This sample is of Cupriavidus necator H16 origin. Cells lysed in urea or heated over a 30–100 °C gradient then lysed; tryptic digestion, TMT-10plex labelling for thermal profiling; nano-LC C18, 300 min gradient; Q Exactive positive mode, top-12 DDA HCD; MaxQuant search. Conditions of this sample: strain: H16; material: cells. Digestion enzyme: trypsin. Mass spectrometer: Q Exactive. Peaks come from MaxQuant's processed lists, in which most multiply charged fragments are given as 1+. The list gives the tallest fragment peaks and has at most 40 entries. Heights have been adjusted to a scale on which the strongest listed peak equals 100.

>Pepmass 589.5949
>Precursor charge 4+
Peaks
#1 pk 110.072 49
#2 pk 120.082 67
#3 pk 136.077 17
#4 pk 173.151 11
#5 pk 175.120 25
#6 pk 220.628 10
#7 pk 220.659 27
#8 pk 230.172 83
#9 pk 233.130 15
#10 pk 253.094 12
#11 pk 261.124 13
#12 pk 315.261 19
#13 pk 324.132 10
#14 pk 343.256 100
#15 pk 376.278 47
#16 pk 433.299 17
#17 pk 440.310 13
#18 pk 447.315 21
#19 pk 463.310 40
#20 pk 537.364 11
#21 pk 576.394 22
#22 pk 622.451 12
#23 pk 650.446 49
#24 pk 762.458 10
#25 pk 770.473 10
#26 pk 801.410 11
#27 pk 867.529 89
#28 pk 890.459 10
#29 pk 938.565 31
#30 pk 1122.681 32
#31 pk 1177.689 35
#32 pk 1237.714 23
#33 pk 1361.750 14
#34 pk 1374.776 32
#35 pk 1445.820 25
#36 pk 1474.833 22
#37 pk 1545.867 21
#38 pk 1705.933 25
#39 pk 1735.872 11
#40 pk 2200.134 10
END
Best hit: [+229.1629]-LPPLPYAHDALAPH[+57.0215]ISK[+229.1629] - 75%
Observed mass: 2354.350 Da
Matched peaks: 110.072: imm. H | 136.077: imm. Y | 230.172: tag ion | 233.130: internal-PY-28 | 253.094: internal-HD | 261.124: internal-PY | 315.261: a1 | 324.132: internal-AHD | 343.256: b1 | 376.278: y1 | 440.310: b2 | 463.310: y2 | 537.364: b3 | 576.394: y3 | 622.451: a4 | 650.446: b4 | 770.473: y4 | 867.529: y5 | 938.565: y6 | 1122.681: y8 | 1237.714: y9 | 1374.776: y10 | 1445.820: y11 | 1705.933: y13